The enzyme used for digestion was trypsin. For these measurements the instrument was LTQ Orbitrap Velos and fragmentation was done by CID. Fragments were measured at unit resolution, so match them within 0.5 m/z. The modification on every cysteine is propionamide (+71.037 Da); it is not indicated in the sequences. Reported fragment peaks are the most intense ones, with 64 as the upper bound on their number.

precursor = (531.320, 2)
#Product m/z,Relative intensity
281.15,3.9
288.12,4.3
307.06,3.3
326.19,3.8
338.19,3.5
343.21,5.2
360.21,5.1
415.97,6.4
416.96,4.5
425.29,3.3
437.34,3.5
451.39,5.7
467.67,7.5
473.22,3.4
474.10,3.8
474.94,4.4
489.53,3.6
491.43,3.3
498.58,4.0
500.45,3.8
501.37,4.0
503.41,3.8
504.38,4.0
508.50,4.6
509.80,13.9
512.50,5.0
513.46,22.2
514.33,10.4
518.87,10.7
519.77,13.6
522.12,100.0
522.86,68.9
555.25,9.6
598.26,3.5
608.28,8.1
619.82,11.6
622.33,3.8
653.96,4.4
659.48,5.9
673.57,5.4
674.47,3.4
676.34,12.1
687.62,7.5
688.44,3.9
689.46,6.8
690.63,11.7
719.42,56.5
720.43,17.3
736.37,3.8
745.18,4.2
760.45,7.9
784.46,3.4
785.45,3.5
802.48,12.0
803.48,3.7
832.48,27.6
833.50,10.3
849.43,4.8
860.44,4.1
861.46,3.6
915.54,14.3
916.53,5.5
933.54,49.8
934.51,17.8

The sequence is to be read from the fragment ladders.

Taking the precursor at m/z 531.320 with its charge of 2+, we get a neutral mass of 1060.625 Da.

y series, C-terminal end first, starting from the mass of water plus a proton (19.018):
y ion 622.33: +603.31 = residues not identified by this step
y ion 719.42: +97.09 = P
y ion 832.48: +113.06 = L/I
y ion 933.54: +101.06 = T
Subtracting the last y ion from MH+: 128.09 = K/Q

From the N-terminus, the b series, with one proton (1.007) as its origin:
b ion 343.21: +342.20 = maybe R + W; order not shown
b ion 688.44: +345.23 = residues not identified by this step
b ion 802.48: +114.04 = N
b ion 915.54: +113.06 = L/I
Final b -> MH+ less water: 128.08 = K/Q

Across the two ladders, b 688.44 to the complement of y 622.33: 248.13 = maybe F + T, or M(+15.99) + T; order not shown

Sequence with mass gaps: (K/Q)TLP[248.13]NL(K/Q). L = Leu or Ile.

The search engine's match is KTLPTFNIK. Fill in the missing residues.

248.13: TF, 248.116 by calculation
The peptide's calculated mass is 1060.628 Da.

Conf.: confident, 99%
Assigned peaks:
b3-NH3: 326.19
b3: 343.21
y4-NH3: 504.38
p-H2O++: 522.12
y5: 622.33
b6: 688.44
y6: 719.42
y6 isotope: 720.43
b7-H2O: 784.46
b7-NH3: 785.45
b7: 802.48
b7 isotope: 803.48
y7: 832.48
y7 isotope: 833.50
b8: 915.54
y8: 933.54
y8 isotope: 934.51